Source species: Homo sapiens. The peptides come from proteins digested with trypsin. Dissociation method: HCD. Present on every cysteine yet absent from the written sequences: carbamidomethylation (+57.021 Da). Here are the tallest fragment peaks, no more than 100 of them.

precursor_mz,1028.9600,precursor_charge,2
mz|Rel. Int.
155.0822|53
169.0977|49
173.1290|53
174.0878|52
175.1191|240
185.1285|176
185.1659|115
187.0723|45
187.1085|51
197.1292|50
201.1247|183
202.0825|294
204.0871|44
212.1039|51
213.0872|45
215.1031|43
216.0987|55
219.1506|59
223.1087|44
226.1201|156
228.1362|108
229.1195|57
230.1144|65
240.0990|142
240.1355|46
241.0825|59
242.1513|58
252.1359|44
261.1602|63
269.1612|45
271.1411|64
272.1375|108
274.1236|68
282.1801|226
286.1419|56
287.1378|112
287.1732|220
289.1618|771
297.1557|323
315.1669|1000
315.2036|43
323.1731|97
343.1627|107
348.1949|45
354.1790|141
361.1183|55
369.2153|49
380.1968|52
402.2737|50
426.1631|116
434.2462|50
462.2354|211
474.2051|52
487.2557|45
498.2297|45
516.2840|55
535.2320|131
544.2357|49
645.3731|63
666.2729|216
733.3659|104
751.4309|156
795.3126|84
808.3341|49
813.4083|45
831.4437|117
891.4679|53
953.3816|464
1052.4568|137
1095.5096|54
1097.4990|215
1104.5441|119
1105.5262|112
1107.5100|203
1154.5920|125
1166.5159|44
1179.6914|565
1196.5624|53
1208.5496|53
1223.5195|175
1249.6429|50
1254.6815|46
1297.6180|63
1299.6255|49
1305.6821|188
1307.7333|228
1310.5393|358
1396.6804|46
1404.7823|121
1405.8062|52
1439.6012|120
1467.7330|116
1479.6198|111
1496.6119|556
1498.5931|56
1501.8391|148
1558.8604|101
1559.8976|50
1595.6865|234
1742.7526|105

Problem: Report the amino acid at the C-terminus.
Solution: Arginine, R.

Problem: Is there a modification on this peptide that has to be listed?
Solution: No, there is none to report.

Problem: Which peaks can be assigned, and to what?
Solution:
| m/z | ion |
|---|---|
| 175.1191 | y1 +R |
| 289.1618 | y2 +N |
| 535.2320 | y4 +MD |
| 666.2729 | y5 +M |
| 795.3126 | y6 +E |
| 953.3816 | y8 +GT |
| 1052.4568 | y9 +V |
| 1223.5195 | y11 +GN |
| 1310.5393 | y12 +S |
| 1439.6012 | y13 +E |
| 1496.6119 | y14 +G |
| 1595.6865 | y15 +V |
| 1742.7526 | y16 +F |
| 202.0825 | b2 +NS |
| 315.1669 | b3 +L |
| 462.2354 | b4 +F |
| 1104.5441 | b11 |
| 272.1375 | y2-NH3 |
| 297.1557 | b3-H2O |
| 174.0878 | a2 |
| 287.1732 | a3 |
| 173.1290 | int(SL-CO) |
| 187.0723 | int(GE) |
| 201.1247 | int(SL) |
| 261.1602 | int(LF) |
| 271.1411 | int(GNV) |
| 286.1419 | int(VGE) |
| 348.1949 | int(SLF) |
| 361.1183 | int(MDN) |

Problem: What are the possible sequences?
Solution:
1. NSLFVGESGNVGTEMMDNR (confidence 0.99)

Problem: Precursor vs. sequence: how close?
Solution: Calc. m/z 1028.9568, error +3.1 ppm.

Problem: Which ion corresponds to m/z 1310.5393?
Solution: The peak at m/z 1310.5393 comes from y12, that is, the last 12 residues (SGNVGTEMMDNR), charge 1+.

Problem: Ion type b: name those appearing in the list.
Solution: b2, b3, b4 and b11.

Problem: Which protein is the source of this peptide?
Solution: Cell migration-inducing and hyaluronan-binding protein (CEMIP, Q8WUJ3), residues 835 to 853.